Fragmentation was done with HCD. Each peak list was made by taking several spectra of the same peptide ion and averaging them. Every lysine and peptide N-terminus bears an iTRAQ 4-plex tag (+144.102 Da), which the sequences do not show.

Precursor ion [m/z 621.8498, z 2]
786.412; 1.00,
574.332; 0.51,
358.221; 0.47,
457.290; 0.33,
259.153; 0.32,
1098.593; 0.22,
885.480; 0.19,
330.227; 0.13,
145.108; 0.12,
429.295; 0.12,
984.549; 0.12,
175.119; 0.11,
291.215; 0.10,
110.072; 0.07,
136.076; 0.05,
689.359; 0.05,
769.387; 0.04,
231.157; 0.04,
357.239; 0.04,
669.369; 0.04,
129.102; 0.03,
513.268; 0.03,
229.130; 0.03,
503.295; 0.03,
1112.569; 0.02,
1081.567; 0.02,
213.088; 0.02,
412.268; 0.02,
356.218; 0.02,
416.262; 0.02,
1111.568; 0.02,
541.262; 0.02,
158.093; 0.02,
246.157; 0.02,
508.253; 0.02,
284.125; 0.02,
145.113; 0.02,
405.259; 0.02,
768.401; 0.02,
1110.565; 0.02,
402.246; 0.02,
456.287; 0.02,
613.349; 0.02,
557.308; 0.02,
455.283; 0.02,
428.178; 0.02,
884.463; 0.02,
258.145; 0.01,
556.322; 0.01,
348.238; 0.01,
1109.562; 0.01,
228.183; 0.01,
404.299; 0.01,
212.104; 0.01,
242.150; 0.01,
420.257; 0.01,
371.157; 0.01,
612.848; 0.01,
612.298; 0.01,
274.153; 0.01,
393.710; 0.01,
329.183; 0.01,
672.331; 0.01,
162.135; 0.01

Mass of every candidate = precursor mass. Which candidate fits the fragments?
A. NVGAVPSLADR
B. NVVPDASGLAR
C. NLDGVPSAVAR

Option B. Matched b and y ions stand at 5 for A, 15 for B and 6 for C.

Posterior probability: 99%
What each peak is:
175.12  y1
246.16  y2
416.26  y4
503.30  y5
574.33  y6
689.36  y7
786.41  y8
393.71  y8^2
885.48  y9
984.55  y10
259.15  b1
358.22  b2
457.29  b3
669.37  b5
884.46  b8
158.09  y1-17
229.13  y2-17
556.32  y6-18
557.31  y6-17
672.33  y7-17
768.40  y8-18
769.39  y8-17
231.16  a1
330.23  a2
429.30  a3
612.85  precursor-18^2
213.09  int. PD
242.15  int. GLA
258.15  int. SGL
284.13  int. PDA
329.18  int. ASGL
371.16  int. PDAS
428.18  int. PDASG
541.26  int. PDASGL
145.11  tag ion
613.35  precursor-18^2 M+1